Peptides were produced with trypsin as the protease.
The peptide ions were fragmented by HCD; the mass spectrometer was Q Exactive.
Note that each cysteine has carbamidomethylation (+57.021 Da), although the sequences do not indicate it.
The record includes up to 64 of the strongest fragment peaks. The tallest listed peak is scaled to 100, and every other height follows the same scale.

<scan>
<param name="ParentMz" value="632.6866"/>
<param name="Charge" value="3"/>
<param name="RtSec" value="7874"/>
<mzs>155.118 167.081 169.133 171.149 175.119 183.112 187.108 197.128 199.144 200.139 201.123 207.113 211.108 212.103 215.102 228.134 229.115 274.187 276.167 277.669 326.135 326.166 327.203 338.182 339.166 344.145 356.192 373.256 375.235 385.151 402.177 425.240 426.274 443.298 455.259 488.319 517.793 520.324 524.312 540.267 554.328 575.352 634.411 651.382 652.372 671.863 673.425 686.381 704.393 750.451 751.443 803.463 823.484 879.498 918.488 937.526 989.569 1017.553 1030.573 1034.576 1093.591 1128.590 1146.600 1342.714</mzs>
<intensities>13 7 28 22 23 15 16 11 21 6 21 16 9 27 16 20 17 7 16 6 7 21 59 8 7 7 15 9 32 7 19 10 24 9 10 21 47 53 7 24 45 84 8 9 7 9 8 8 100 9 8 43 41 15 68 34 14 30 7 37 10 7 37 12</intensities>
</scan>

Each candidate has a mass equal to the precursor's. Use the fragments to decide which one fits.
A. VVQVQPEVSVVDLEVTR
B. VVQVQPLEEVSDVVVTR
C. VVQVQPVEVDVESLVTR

Choose C, VVQVQPVEVDVESLVTR.

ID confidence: almost certain, 99%
Explained peaks: 175.119 -> y1, 276.167 -> y2, 375.235 -> y3, 488.319 -> y4, 575.352 -> y5, 704.393 -> y6, 803.463 -> y7, 918.488 -> y8, 1017.553 -> y9, 1146.600 -> y10, 1342.714 -> y12, 671.863 -> y12^2, 199.144 -> b2, 327.203 -> b3, 426.274 -> b4, 554.328 -> b5, 651.382 -> b6, 750.451 -> b7, 879.498 -> b8, 1093.591 -> b10, 686.381 -> y6-H2O, 1128.590 -> y10-H2O, 171.149 -> a2, 169.133 -> int(PV-CO), 183.112 -> int(SL-H2O), 187.108 -> int(VD-CO), 197.128 -> int(PV), 200.139 -> int(VQ-CO), 201.123 -> int(SL), 215.102 -> int(VD), 228.134 -> int(VQ), 326.135 -> int(EVD-H2O), 344.145 -> int(EVD), 356.192 -> int(QVQ), 425.240 -> int(PVEV), 455.259 -> int(VQVQ), 540.267 -> int(PVEVD)